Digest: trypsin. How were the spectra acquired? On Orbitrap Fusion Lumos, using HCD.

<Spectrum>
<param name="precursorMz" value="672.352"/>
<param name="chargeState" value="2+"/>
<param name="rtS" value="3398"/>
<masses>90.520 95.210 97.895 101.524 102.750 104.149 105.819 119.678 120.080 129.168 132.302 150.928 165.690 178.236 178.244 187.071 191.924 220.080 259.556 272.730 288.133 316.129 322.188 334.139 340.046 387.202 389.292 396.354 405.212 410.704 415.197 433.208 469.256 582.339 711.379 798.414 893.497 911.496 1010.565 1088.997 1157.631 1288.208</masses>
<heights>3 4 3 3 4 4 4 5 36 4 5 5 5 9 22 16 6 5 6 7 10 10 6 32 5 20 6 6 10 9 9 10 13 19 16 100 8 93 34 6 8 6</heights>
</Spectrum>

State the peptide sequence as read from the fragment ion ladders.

For precursor m/z 672.352 and charge 2+: neutral mass 1342.689 Da.

The y series is read from the C-terminus and starts from water plus a proton (19.018):
y2 322.188: +303.170 = a gap that may be F + R (this step gives no order)
y3 469.256: +147.068 = F
y4 582.339: +113.083 = L/I
y5 711.379: +129.040 = E
y6 798.414: +87.035 = S
y7 911.496: +113.082 = L/I
y8 1010.565: +99.069 = V
y9 1157.631: +147.066 = F
The last y ion falls 186.07 short of MH+, which corresponds to a gap that may be W, or A + D, or E + G (this step gives no order)

b series, N-terminal end first, starting from the mass of a proton (1.007):
b? 187.071: +186.064 = a gap that may be W, or A + D, or E + G (this step gives no order)
b? 334.139: +147.068 = F
b? 433.208: +99.069 = V

Result: <186.064>FVLSELF<303.170>, incomplete where a mass is shown. I and L are not distinguished.

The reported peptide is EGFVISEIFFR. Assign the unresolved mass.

EG accounts for the 186.064 gap (calc. 186.064).
FR accounts for the 303.170 gap (calc. 303.170).
Its calculated mass is 1342.692 Da, and the precursor gives 1342.689.

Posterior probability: 99%
Peak labels: 120.080 = immonium F, 187.071 = b_2, 316.129 = b_3-H2O, 322.188 = y_2, 334.139 = b_3, 405.212 = a_4, 415.197 = b_4-H2O, 433.208 = b_4, 469.256 = y_3, 582.339 = y_4, 711.379 = y_5, 798.414 = y_6, 911.496 = y_7, 1010.565 = y_8, 1157.631 = y_9